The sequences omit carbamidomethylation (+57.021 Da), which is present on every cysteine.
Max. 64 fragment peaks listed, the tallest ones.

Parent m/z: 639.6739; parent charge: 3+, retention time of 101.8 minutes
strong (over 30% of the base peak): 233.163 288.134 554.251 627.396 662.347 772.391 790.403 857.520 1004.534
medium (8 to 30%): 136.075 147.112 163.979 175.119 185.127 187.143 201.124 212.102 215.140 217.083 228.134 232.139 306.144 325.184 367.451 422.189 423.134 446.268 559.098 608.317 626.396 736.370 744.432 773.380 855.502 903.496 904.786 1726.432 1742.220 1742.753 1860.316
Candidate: FLPNLNDVTLQSETLGR (confidence 90%)
Elemental formula: C84H137N23O28; Calculated monoisotopic mass: 1916.0003 Da; Matched intensity: 45%; Backbone bonds with an ion: 7 of 16; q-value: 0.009; Stretches of unproven order: F1-V8, S12-E13, T14-L15
Ion assignments: 175.119 y1, 232.139 y2, 233.163 a2, 325.184 LPN internal, 446.268 y4, 554.251 PNLND internal, 662.347 y6, 772.391 y7-H2O, 773.380 y7-NH3, 790.403 y7, 903.496 y8, 1004.534 y9

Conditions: Conditions of this sample: organism: bacterioplankton community (unclassified bacteria); material: seawater, 0.2-3 µm filter fraction (free-living bacteria); setting: coastal North Sea, 1 m depth, spring phytoplankton bloom; time: sampling day 7; time of day: 9 pm (late); fraction: gel slice 19. Cleavage enzyme: trypsin. Tandem mass spectra were obtained on Q Exactive by means of HCD fragmentation.